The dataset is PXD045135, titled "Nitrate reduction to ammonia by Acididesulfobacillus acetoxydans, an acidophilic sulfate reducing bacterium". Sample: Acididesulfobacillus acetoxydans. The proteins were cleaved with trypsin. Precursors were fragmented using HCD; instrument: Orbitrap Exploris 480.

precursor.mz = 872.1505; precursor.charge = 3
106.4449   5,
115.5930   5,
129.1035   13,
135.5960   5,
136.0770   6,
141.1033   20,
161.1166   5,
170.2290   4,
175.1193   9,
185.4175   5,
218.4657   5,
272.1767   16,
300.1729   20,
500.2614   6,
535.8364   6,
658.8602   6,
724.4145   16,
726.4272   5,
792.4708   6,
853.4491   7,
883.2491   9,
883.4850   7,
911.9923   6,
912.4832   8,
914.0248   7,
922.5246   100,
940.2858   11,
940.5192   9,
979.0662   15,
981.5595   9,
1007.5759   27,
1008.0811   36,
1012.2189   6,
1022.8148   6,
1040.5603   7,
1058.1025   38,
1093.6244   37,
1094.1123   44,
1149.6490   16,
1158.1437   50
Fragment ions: 175.1193 y1; 535.8364 y9++; 792.4708 y14++; 922.5246 y16++; 979.0662 y17++; 1007.5759 y18++; 1058.1025 y19++; 1093.6244 y20++; 1158.1437 y21++; 300.1729 b2; 272.1767 a2; 136.0770 imm. Y; 1008.0811 y18++ isotope
Interpretation: LWEATGIPYGELVDRLITLGLER, probability 90%
Modified residues: none
Formula: C120H192N30O35
Monoisotopic mass: 2613.4166 Da
Matched intensity: 59%
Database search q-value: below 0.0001
Protein: D-alanine--D-alanine ligase (ddl, A0A8S0VXI6)
Location: 339-361
Organism: Acididesulfobacillus acetoxydans
Measured neutral mass: 2613.430 Da
Stretches of unproven order: L1-W2, P8-Y9, G10-D14, R15-E22